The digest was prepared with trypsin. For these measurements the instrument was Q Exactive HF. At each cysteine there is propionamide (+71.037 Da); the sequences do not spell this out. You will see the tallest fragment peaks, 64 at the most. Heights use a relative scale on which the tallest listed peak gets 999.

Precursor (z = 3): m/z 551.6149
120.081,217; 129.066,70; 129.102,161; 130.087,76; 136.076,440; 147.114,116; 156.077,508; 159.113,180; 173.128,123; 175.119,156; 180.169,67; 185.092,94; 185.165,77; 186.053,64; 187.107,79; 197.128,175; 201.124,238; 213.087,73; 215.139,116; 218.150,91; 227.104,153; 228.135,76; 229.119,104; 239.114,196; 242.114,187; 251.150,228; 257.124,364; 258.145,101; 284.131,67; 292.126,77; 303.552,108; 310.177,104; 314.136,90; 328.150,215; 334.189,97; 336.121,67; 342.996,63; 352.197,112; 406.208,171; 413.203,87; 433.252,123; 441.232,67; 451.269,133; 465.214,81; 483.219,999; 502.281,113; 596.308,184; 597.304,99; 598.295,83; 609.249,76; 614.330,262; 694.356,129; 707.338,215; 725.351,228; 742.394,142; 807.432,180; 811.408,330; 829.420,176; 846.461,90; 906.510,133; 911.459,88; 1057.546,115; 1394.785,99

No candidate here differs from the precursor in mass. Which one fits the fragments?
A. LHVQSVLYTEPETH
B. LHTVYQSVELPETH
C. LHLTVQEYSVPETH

LHTVYQSVELPETH (B).

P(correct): 0.99
Annotated peaks: {"y2²⁺": 129.066, "immonium Y": 136.076, "y1": 156.077, "internal SV-CO": 159.113, "internal TV-CO": 173.128, "internal SV": 187.107, "internal TV": 201.124, "internal PE": 227.104, "internal VE": 229.119, "y2-H2O": 239.114, "y4²⁺": 242.114, "b2": 251.150, "y2": 257.124, "internal PET": 328.150, "b3-H2O": 334.189, "b3": 352.197, "b7-H2O²⁺": 406.208, "b4-H2O": 433.252, "internal LPET": 441.232, "b4": 451.269, "y4-H2O": 465.214, "y4": 483.219, "y5": 596.308, "b5": 614.330, "y6-H2O": 707.338, "y6": 725.351, "b6": 742.394, "b7-H2O": 811.408, "b7": 829.420, "y8": 911.459, "b9": 1057.546}